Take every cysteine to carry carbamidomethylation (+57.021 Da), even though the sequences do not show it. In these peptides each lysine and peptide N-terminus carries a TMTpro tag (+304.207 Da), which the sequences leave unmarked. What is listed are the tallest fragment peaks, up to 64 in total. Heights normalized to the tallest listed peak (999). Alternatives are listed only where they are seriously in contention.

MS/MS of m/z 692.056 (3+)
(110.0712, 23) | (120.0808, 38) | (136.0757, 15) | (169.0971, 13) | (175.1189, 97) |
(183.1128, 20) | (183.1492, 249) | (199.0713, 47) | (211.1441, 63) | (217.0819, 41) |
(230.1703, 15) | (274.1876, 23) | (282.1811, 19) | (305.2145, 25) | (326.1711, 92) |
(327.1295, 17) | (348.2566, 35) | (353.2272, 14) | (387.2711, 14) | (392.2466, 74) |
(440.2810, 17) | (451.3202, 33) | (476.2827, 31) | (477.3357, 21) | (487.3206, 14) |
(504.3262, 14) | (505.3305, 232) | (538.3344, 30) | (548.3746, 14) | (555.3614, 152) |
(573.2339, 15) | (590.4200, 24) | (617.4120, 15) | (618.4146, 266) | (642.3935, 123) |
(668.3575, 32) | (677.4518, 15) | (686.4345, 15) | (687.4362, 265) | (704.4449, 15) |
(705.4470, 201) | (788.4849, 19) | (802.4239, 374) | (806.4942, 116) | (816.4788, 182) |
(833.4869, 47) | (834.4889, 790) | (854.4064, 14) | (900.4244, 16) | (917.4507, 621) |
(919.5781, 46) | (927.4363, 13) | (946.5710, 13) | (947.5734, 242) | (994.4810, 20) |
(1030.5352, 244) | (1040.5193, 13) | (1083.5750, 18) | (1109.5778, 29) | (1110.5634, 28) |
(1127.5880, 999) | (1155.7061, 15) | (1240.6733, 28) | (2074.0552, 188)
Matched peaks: 169.0971 is int. PA, 175.1189 is y1, 183.1492 is int. LP-CO, 199.0713 is int. SE-H2O, 211.1441 is int. LP, 217.0819 is int. SE, 274.1876 is y2, 282.1811 is int. PAL, 305.2145 is intact tag, 326.1711 is int. PID, 387.2711 is y3, 392.2466 is b1, 477.3357 is a2, 487.3206 is b2-H2O, 505.3305 is b2, 538.3344 is y5-NH3, 555.3614 is y5, 573.2339 is int. PIDCS, 590.4200 is a3, 618.4146 is b3, 642.3935 is y6, 677.4518 is a4, 687.4362 is b4-H2O, 705.4470 is b4, 802.4239 is y7, 806.4942 is a5, 816.4788 is b5-H2O, 834.4889 is b5, 900.4244 is y8-NH3, 917.4507 is y8, 919.5781 is a6, 947.5734 is b6, 1030.5352 is y9, 1109.5778 is y10-H2O, 1110.5634 is y10-NH3, 1127.5880 is y10, 1240.6733 is y11
Suggested sequence: SLLSELPIDCSPALVR, very strong, 99%
PTMs: only the fixed ones
Elemental formula: C85[13C]7H157N21[15N]2O28S
Calculated mass: 2073.1465 Da
Intensity explained: 89%
Cleavages seen: 14 of 15
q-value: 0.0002
Taxon: Rattus norvegicus
Measured neutral mass: 2073.146 Da
Order not shown by the fragments: P12-A13

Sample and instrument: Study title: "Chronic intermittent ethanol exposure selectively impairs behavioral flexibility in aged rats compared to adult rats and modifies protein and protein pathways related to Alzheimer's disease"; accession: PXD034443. Biological source: Rattus norvegicus. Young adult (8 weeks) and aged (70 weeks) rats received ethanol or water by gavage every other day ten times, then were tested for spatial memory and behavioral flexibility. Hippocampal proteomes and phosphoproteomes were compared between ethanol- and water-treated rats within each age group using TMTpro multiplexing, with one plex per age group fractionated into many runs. Sample details: material: hippocampus; time: aged (70 weeks old at start); tmt mix: ethanol gavage and water gavage rats; fraction: 6. Digested with trypsin. Acquisition was done on Q Exactive HF.